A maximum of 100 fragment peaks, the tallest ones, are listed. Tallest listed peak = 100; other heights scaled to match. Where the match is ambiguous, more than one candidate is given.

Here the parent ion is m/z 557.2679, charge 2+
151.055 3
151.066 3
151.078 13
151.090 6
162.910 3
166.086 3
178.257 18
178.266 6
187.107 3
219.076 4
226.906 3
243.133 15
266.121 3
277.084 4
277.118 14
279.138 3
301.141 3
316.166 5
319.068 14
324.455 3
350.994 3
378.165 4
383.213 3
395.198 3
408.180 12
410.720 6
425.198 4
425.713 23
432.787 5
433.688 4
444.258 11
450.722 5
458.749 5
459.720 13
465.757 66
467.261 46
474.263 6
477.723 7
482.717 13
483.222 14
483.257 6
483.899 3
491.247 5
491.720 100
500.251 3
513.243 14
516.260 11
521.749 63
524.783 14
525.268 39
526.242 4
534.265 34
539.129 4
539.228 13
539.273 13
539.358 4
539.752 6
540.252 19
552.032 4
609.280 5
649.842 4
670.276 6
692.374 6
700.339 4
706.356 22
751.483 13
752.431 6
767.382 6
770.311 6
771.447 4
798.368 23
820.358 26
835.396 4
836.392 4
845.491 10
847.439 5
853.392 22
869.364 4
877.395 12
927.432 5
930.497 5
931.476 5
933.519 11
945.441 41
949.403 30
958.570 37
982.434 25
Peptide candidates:
1. APFKFDM[+15.9949]EL - near certain, 99%
Modifications: oxidation on M7 | Intensity explained: 38% | Cleavages seen: 7 of 8 | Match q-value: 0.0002 | Protein match: Mitogen-activated protein kinase 1 (MAPK1, P28482) | Residues: 327-335 | Organism: Homo sapiens | Residues whose order the peaks leave open: F5-D6
Peak annotations: 243.133 = y2-H2O, 316.166 = b3, 408.180 = y3, 444.258 = b4, 482.717 = b8-H2O²⁺, 483.222 = b8-H2O²⁺+i, 491.720 = b8²⁺, 521.749 = y8²⁺, 525.268 = precursor-CH4SO²⁺, 670.276 = y5, 706.356 = b6, 798.368 = y6, 853.392 = b7, 927.432 = y7-H2O, 945.441 = y7, 982.434 = b8

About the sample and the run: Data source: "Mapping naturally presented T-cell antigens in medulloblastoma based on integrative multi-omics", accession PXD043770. This one is from Homo sapiens. Immunopeptidomics atlas of medulloblastoma: HLA class I and class II peptides were immunoprecipitated from tumors of patients and sequenced by LC-MS/MS to find tumor-associated antigens, compared against a benign immunopeptidome database and integrated with transcriptomic and epigenetic data. Each tumor gives HLA class I and, for some, class II eluates, often with repeated injections. Experimental condition: material: brain tumor tissue; clinical group: medulloblastoma; extract: HLA class I immunoprecipitation (W6/32). The analysis was done without digesting the sample with a protease. Peptides were fragmented with CID and the spectra were recorded on Orbitrap Fusion Lumos.